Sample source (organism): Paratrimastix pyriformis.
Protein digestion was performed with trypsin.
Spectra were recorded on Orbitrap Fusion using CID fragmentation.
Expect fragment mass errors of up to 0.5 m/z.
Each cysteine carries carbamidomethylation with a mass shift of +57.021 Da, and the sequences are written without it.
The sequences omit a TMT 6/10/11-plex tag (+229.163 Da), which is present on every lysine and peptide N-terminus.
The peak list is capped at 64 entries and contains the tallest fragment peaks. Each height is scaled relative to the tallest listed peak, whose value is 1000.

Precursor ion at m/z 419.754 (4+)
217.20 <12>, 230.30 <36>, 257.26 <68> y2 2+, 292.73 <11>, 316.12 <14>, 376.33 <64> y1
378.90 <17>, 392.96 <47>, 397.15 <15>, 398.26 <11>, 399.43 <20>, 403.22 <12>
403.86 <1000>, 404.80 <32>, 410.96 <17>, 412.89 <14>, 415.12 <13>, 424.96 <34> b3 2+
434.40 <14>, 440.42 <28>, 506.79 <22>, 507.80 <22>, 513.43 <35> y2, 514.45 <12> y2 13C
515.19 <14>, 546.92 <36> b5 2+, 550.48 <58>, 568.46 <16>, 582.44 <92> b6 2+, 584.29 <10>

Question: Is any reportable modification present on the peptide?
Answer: Yes, the peptide carries oxidation on M2.

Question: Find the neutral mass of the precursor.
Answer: Mass (neutral) 1674.987 Da, computed as (m/z − 1.00728) × 4.

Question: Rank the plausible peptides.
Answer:
#1 NM[+15.9949]KPFAHK - 0.99

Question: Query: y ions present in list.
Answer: y1 and y2.

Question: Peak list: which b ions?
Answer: b3, b5 and b6.

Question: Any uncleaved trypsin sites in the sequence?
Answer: Zero.